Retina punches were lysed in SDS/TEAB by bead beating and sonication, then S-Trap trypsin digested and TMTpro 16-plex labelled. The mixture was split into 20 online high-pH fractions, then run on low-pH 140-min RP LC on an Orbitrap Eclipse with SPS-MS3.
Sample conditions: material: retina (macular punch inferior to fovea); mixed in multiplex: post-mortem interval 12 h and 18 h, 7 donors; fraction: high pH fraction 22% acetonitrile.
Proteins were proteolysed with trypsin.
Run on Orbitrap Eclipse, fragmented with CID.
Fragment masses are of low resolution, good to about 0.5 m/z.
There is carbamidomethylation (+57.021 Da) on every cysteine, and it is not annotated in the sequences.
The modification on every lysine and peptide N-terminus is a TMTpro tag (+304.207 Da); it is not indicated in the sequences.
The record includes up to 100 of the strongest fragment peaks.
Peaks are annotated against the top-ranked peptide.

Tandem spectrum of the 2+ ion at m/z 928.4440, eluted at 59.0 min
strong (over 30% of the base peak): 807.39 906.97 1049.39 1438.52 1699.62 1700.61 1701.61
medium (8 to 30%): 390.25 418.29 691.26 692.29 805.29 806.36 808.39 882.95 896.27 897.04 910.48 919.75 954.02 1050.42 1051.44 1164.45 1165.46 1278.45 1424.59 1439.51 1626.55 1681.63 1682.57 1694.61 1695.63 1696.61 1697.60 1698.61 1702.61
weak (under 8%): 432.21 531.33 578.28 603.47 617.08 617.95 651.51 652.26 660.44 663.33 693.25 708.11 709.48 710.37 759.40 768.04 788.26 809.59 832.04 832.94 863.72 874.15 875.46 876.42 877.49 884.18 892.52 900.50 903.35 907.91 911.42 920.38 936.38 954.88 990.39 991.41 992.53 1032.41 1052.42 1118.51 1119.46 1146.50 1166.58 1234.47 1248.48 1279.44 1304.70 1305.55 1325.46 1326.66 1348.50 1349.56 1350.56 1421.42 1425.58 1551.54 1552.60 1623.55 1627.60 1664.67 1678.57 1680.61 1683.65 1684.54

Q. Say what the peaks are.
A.
390.25	a1
418.29	b1
432.21	y3
531.33	y4
578.28	b2
691.26	y5
692.29	b3
693.25	b3+i
788.26	y6-NH3
805.29	y6
806.36	y6+i
807.39	b4
808.39	b4+i
903.35	b5-NH3
920.38	b5
936.38	y7
1032.41	y8-NH3
1049.39	y8
1050.42	y8+i
1146.50	y9-H2O
1164.45	y9
1165.46	b7
1166.58	b7+i
1278.45	y10
1279.44	y10+i
1325.46	b8
1421.42	y11-NH3
1424.59	b9
1425.58	b9+i
1438.52	y11
1439.51	y11+i
1552.60	b10
1664.67	b11-NH3
1681.63	b11
1682.57	b11+i

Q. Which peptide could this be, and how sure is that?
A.
- LCNDLMNCVQER [99%]

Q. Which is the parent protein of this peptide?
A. Protein kinase C and casein kinase substrate in neurons protein 1 (PACSIN1, Q9BY11), residues 38 to 49.

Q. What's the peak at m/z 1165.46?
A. m/z: 1165.46 | Ion: b7 | Description: the first 7 residues (LCNDLMN), charge 1+

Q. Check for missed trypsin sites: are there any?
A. Zero missed sites.